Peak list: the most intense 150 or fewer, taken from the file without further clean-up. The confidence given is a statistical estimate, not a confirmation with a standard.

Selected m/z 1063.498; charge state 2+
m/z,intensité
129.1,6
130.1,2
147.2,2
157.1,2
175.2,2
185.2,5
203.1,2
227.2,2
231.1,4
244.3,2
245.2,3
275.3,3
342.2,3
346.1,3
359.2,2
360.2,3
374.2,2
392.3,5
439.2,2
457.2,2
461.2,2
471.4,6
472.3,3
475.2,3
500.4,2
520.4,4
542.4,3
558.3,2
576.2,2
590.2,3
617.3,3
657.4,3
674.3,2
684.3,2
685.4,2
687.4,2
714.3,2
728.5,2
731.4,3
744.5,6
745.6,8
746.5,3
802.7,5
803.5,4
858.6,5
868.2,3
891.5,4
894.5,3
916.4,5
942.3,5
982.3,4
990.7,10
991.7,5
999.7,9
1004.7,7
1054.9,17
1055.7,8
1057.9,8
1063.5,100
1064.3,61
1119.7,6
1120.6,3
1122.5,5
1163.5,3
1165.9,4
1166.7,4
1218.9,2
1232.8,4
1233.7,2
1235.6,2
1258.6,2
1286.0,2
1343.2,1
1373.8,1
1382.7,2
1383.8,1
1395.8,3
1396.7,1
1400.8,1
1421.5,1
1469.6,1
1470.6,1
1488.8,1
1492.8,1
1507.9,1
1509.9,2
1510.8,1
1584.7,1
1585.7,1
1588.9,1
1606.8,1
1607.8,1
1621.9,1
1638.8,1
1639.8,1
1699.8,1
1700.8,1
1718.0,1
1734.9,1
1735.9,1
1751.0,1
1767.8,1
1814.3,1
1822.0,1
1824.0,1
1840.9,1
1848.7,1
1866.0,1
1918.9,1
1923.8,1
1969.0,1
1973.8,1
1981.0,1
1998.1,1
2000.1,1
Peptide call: KDDEENYLDLFSHKNMK (99%)
Theoretical neutral mass: 2124.9786 Da
Organism: Homo sapiens
Order not shown by the fragments: N15-M16
Ion assignments: 1054.9: prec-H2O 2+, 990.7: b_16 2+ or y_16-H2O 2+, 999.7: y_16 2+, 1004.7: y_8, 744.5: y_6, 129.1: y_1-H2O, 1119.7: y_9, 1122.5: b_9, 942.3: y_15 2+, 392.3: y_3, 1232.8: y_10, 520.4: y_4, 891.5: y_7, 868.2: b_14 2+, 894.5: b_7, 657.4: y_5, 617.3: b_5, 1120.6: y_9 isotope, 1395.8: y_11, 342.2: b_3-NH3, 731.4: b_6, 1235.6: b_10, 359.2: b_3, 714.3: b_6-NH3, 1382.7: b_11, 147.2: y_1, 1233.7: y_10 isotope, 244.3: b_2, 374.2: y_3-H2O, 1509.9: y_12, 227.2: b_2-NH3, 1383.8: b_11 isotope, 1396.7: y_11 isotope, 1492.8: y_12-NH3, 1510.8: y_12 isotope, 1606.8: b_13, 1469.6: b_12, 1734.9: b_14, 1607.8: b_13 isotope, 1470.6: b_12 isotope, 1735.9: b_14 isotope, 1638.8: y_13, 1767.8: y_14, 1588.9: b_13-H2O, 1621.9: y_13-NH3, 1751.0: y_14-NH3, 1718.0: b_14-NH3, 1981.0: y_16-NH3

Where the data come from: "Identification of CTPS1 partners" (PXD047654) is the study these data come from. The sample under study is from Homo sapiens. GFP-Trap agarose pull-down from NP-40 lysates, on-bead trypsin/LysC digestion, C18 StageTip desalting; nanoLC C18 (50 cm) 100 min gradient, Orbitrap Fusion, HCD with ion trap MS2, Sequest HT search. Sample conditions: strain: HEK293T; material: cells; extract: GFP-Trap immunoprecipitate, on-bead tryptic digest. Protease used: trypsin. The fragmentation method was HCD, and the measurements were made on Orbitrap Fusion. MS2 resolution: low (0.5 m/z tolerance).